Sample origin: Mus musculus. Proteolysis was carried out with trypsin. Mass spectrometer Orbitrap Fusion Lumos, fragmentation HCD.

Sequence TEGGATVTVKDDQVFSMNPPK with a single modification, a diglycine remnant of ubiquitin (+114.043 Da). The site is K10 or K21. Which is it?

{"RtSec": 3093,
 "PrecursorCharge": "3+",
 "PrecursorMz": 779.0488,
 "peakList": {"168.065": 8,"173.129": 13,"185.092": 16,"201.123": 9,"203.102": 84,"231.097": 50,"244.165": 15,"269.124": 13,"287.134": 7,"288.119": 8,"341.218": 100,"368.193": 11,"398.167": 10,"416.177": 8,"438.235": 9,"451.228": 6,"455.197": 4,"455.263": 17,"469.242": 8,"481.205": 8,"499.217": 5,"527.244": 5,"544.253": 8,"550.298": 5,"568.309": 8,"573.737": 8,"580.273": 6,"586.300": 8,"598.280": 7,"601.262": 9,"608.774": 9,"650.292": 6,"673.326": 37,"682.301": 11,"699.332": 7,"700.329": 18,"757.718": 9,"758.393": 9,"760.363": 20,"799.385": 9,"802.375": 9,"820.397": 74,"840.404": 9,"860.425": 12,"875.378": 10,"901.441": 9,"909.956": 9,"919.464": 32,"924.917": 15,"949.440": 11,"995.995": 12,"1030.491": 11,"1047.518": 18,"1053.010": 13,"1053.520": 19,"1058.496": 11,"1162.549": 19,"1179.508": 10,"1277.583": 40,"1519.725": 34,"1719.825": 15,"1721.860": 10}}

The residue carrying it is K10: TEGGATVTVK[GG]DDQVFSMNPPK. Supporting ion data: y3+ at 341.218, y7+ at 820.397 and y11+ at 1277.583. Fit: K10, not K21.

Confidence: confident
Assignments:
y2+: 244.165
y3+: 341.218
y4+: 455.263
y5+: 586.300
y6+: 673.326
y7+: 820.397
y8+: 919.464
y9+: 1047.518
y10+: 1162.549
y11+: 1277.583
y12+: 1519.725
y12++: 760.363
y14+: 1719.825
y14++: 860.425
y15++: 909.956
y17++: 995.995
y19++: 1053.010
b2+: 231.097
b3+: 288.119
b5+: 416.177
y4-NH3+: 438.235
y8-H2O++: 451.228
y9-NH3+: 1030.491
y15-NH3++: 901.441
b5-H2O+: 398.167
b6-H2O+: 499.217
b7-H2O+: 598.280
b8-H2O+: 699.332
b13-NH3++: 700.329
a2+: 203.102
int(TV-CO): 173.129
int(TV): 201.123
int(GGAT): 287.134
y19++ isotope: 1053.520